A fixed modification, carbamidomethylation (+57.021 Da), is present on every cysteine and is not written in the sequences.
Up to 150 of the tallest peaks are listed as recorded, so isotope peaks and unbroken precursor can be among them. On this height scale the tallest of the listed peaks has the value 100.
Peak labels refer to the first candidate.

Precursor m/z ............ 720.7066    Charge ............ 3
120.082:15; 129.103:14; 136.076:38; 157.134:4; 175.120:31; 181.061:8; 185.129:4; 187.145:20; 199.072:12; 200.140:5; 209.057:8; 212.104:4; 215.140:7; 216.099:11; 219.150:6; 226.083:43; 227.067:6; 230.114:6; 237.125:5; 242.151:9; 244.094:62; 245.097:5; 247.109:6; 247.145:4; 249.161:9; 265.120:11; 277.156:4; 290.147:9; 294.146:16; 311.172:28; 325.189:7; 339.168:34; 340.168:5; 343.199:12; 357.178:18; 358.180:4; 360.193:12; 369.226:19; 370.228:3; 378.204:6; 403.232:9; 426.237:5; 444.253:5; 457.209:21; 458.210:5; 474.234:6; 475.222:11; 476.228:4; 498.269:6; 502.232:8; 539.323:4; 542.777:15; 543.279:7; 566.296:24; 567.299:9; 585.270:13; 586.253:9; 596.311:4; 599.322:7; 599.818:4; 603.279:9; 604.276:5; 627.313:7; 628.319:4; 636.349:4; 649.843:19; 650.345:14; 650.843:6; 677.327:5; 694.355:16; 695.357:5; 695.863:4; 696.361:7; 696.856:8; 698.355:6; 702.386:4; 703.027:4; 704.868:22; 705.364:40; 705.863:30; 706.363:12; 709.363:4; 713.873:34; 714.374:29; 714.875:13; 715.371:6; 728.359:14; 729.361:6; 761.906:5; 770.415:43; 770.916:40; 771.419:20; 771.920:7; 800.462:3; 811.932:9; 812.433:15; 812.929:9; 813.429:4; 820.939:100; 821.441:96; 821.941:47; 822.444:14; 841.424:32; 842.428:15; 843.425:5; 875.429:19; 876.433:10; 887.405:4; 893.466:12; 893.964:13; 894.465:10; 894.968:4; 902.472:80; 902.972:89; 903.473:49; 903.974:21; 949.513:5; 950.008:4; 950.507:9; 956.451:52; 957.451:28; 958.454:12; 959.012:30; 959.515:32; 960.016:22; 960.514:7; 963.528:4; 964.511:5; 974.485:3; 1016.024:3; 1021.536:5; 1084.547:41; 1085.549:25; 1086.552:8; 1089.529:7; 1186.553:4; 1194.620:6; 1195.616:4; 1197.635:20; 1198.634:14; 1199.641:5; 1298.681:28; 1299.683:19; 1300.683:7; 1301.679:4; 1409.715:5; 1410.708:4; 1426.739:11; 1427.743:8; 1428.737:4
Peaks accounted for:
y13^2: 820.939
y13^2+i: 821.441
y14^2+i: 902.972
y14^2: 902.472
b2: 244.094
y7: 956.451
y14^2+2i: 903.473
y13^2+2i: 821.941
y12^2: 770.415
b2-H2O: 226.083
y8: 1084.547
y11-NH3^2: 705.364
y12^2+i: 770.916
imm Y: 136.076
b3-H2O: 339.168
y11^2: 713.873
y6: 841.424
y15^2+i: 959.515
y1: 175.120
y11-NH3^2+i: 705.863
y15^2: 959.012
y11^2+i: 714.374
y7+i: 957.451
y10: 1298.681
y8+i: 1085.549
y4: 566.296
y11-H2O^2: 704.868
y15^2+2i: 960.016
y14^2+3i: 903.974
TI-CO internal: 187.145
y9: 1197.635
y12^2+2i: 771.419
y10^2: 649.843
y10+i: 1299.683
b3: 357.178
y5: 694.355
imm F: 120.082
y13-NH3^2: 812.433
y8^2: 542.777
y6+i: 842.428
y13^2+3i: 822.444
y9+i: 1198.634
y10^2+i: 650.345
y14-H2O^2+i: 893.964
y11^2+2i: 714.875
TIQ internal: 343.199
LYT-H2O internal: 360.193
y11-NH3^2+2i: 706.363
y7+2i: 958.454
y14-H2O^2: 893.466
YT internal: 265.120
y11: 1426.739
a2: 216.099
y14-H2O^2+2i: 894.465
y3: 403.232
LY-CO internal: 249.161
y2: 290.147
y13-NH3^2+i: 812.929
y13-H2O^2: 811.932
y4+i: 567.299
b5-H2O: 603.279
IQ internal: 242.151
y15-NH3^2: 950.507
y11+i: 1427.743
y8+2i: 1086.552
b4-H2O: 502.232
y12^2+3i: 771.920
y8^2+i: 543.279
y10+2i: 1300.683
y15^2+3i: 960.514
TI internal: 215.140
TIQ-H2O internal: 325.189
y9^2: 599.322
LYT internal: 378.204
QT internal: 230.114
b2-NH3: 227.067
y11^2+3i: 715.371
YT-H2O internal: 247.109
y10^2+2i: 650.843
b2+i: 245.097
y5+i: 695.357
YT-CO internal: 237.125
y5-NH3: 677.327
y12-NH3^2: 761.906
y9+2i: 1199.641
y11-NH3: 1409.715
b3-H2O+i: 340.168
y6+2i: 843.425
y11-NH3+i: 1410.708
y13-NH3^2+2i: 813.429
LY internal: 277.156
QT-H2O internal: 212.104
y14-H2O^2+3i: 894.968
y9^2+i: 599.818
y11+2i: 1428.737
y10+3i: 1301.679
b3+i: 358.180
Assignment: ENLYTIQTLKDFQYIDR [near certain]
Modifications: none; Molecular formula: C98H150N24O31; Monoisotopic mass: 2159.0899 Da; Matched intensity: 83%; Protein: Epsin-3 (EPN3, Q9H201); Precursor neutral mass: 2159.098 Da; Order taken from the database: E1-N2

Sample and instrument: Species: Homo sapiens. Enzyme: trypsin. Fragmentation type: HCD.